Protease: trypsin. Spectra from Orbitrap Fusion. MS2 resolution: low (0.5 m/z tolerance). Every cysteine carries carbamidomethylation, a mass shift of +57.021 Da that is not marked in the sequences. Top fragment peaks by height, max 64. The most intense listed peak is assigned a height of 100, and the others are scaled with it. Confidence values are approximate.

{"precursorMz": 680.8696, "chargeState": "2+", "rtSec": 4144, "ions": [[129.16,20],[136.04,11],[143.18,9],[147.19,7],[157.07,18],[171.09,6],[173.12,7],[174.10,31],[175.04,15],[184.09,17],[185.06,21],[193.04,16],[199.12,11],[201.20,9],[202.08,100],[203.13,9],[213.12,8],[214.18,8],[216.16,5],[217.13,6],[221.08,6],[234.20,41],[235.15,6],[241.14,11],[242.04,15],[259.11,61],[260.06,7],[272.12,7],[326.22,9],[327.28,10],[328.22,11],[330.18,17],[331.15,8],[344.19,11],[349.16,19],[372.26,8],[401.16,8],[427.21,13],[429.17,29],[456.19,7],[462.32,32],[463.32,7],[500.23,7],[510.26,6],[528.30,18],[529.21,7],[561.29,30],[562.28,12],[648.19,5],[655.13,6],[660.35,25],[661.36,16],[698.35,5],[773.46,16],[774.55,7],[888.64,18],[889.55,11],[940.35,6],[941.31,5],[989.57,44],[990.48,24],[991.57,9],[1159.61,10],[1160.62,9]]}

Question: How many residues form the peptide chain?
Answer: A total of 13 residues.

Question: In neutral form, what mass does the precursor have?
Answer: With 1.00728 as the proton mass, (m/z − 1.00728) × 2 = 1359.725 Da.

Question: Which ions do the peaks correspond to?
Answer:
- y1 +K, 147.19
- y2 +S, 234.20
- y3 +D, 349.16
- y4 +L, 462.32
- y5 +V, 561.29
- y6 +V, 660.35
- y7 +I, 773.46
- y8 +D, 888.64
- y9 +T, 989.57
- y11 +GI, 1159.61
- b2 +NS, 202.08
- b3 +G, 259.11
- b4 +I, 372.26
- y1-H2O, 129.16
- y2-H2O, 216.16
- y2-NH3, 217.13
- b2-H2O, 184.09
- b2-NH3, 185.06
- b3-H2O, 241.14
- b3-NH3, 242.04
- b5-NH3, 456.19
- a2, 174.10
- a4, 344.19
- y4 M+1, 463.32
- y5 M+1, 562.28
- y7 M+1, 774.55
- y8 M+1, 889.55
- y9 M+1, 990.48
- y11 M+1, 1160.62

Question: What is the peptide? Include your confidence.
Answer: {"NSGITDIVVLDSK": 0.99}

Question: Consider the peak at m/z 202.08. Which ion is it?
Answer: At m/z 202.08 the ion is b2, which denotes the first 2 residues (NS), charge 1+.

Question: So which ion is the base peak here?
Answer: The peak at m/z 202.08 is the ion b2, which here means the first 2 residues (NS), charge 1+.

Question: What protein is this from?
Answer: Malate dehydrogenase (Oxaloacetate decarboxylating) (MSMEI_4928, I7G6R7), residues 213 to 225; it is shared, with other genes numbering 1.